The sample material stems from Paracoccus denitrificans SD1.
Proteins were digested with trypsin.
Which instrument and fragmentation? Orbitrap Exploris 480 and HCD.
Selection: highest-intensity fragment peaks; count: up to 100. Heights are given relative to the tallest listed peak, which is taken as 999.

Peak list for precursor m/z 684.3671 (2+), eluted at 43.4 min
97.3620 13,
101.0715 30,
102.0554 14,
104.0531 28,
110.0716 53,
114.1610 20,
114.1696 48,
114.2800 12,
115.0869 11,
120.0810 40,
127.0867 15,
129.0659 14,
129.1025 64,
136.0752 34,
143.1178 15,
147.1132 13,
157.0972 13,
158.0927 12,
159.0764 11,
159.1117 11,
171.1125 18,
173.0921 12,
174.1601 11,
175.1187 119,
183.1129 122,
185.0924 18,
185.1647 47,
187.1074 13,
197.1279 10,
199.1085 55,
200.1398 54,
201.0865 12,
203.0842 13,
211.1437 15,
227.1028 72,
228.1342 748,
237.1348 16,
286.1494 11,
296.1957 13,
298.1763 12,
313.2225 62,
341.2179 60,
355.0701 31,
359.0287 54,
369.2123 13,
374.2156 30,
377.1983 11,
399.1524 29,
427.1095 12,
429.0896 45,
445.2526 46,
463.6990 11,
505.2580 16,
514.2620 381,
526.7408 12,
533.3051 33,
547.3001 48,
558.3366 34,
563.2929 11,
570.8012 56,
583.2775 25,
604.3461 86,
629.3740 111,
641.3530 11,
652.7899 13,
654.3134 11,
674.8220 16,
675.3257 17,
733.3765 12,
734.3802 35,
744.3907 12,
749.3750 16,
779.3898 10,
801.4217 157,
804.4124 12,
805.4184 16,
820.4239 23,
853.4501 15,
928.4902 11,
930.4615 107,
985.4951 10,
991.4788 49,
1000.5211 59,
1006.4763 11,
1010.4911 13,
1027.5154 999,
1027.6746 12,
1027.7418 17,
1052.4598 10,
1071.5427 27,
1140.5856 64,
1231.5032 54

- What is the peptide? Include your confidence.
  - GAVLPEGDALAAQR | 99%

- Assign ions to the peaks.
  m/z 101.07: a2
m/z 102.06: immonium E
m/z 129.07: b2
m/z 143.12: internal-AV-CO
m/z 158.09: y1-NH3
m/z 171.11: internal-AV
m/z 175.12: y1
m/z 199.11: internal-PE-CO
m/z 200.14: a3
m/z 211.14: internal-LP
m/z 227.10: internal-PE
m/z 228.13: b3
m/z 286.15: y2-NH3
m/z 313.22: a4
m/z 341.22: b4
m/z 374.22: y3
m/z 399.15: internal-PEGD
m/z 445.25: y4
m/z 505.26: y10-H2O(2+)
m/z 514.26: y10(2+)
m/z 558.34: y5
m/z 570.80: y11(2+)
m/z 629.37: y6
m/z 744.39: y7
m/z 801.42: y8
m/z 930.46: y9
m/z 1010.49: y10-NH3
m/z 1027.52: y10

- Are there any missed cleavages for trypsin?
  None present.

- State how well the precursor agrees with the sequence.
  We calculate m/z 684.3675, so the error is -0.6 ppm.